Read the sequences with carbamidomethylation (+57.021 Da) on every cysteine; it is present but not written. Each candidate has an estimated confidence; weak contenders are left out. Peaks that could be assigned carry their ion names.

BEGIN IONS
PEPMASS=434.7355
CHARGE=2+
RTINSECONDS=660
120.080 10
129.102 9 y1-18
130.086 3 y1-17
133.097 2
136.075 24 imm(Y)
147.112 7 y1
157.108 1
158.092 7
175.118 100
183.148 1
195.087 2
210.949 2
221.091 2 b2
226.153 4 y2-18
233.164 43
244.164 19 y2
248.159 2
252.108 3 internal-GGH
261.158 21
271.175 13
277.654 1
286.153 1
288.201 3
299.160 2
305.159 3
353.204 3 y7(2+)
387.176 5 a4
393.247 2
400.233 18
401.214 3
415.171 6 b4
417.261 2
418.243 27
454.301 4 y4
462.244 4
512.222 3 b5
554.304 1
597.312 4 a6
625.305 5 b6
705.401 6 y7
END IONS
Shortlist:
1) YGGHPIPK - high, 99%
PTMs: none | Theoretical neutral mass: 867.4603 Da | Mass error: -4.4 ppm | Backbone bonds with an ion: 6 of 7 | Protein match: Filamin-C (Flnc, Q8VHX6) | Protein positions: 1231-1238 | Taxon: Mus musculus

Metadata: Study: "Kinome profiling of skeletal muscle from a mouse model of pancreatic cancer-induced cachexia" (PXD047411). The sample under study is from Mus musculus. The protease used was trypsin. Precursors were fragmented using HCD; instrument: Q Exactive HF.